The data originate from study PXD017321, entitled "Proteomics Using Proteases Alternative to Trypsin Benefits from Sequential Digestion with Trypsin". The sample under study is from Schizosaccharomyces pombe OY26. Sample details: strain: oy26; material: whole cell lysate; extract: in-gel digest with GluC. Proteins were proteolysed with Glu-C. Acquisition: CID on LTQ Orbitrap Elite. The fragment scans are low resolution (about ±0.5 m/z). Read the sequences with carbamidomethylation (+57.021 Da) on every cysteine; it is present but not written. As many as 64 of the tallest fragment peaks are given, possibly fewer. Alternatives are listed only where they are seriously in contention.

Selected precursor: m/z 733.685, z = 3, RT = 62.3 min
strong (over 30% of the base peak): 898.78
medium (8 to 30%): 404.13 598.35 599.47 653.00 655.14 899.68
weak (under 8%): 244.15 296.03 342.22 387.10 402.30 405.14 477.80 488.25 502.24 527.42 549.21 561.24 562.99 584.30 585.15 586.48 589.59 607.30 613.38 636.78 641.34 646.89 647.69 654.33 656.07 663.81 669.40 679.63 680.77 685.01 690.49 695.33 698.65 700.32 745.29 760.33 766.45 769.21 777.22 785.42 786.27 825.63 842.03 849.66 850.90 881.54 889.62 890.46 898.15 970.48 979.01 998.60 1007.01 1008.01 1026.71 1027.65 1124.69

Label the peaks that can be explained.
y4 (402.30) | b3 (404.13) | b3 M+1 (405.14) | y11-H2O++ (598.35) | y17+++ (599.47) | y18+++ or b11++ (653.00) | y7 (695.33) | y8 (766.45) | y15++ (785.42) | y17++ (898.78) | b18++ (970.48) | y19++ (1007.01)

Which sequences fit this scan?
WGCPEDPSGRYQAGHVAALK (high)

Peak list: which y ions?
y4, y7, y8, y15, y17 and y19.

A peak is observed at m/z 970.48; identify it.
At m/z 970.48 the ion is b18++, which denotes the first 18 residues (WGCPEDPSGRYQAGHVAA), charge 2+.

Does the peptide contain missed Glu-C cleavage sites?
Total missed: 1 (after E5).

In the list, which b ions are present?
b3 and b18.